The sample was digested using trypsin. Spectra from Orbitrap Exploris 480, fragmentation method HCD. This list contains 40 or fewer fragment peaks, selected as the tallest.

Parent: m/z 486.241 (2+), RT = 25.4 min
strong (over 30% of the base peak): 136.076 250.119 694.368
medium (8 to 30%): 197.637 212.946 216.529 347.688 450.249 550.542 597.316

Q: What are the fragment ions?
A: y3 +QFR (450.249) | y4 +F (597.316) | y5 +P (694.368) | y5^2 (347.688) | a2 (250.119) | immonium Y (136.076)

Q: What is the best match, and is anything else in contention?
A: NYPFQFR, probability 99%

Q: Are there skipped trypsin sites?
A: No.

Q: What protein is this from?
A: choloylglycine hydrolase (CPZ25_011475, A0A4P9C8U8), residues 34 to 40.

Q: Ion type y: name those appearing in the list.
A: y3, y4 and y5.